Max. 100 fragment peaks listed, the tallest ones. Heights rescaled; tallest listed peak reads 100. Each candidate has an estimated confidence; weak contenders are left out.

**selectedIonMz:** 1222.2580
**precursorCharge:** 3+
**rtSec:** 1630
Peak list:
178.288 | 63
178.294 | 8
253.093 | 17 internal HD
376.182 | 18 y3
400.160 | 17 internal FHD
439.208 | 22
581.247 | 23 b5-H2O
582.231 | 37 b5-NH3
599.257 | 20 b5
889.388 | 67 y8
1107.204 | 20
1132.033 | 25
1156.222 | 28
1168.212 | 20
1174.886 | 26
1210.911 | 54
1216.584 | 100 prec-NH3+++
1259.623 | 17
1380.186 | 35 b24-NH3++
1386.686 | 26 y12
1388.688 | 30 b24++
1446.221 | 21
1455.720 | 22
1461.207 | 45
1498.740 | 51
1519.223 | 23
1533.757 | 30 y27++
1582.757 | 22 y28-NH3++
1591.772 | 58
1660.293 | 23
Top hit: QAFHDASFMLRPAHQQQVADILRDPEASENDK, possible

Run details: This sample is of Escherichia coli origin. Experimental condition: run type: fraction series; strain: K12; material: affinity pull-down eluate from cell lysate; genotype: SPA-tagged nusG; treatment: anti-FLAG pull-down, bait NusG; extract: sulfo-SDA crosslinked tryptic peptides, peptide size exclusion fraction; fraction: SEC fraction 06. Digestion was done with trypsin. What were the spectra measured on? Orbitrap Fusion Lumos.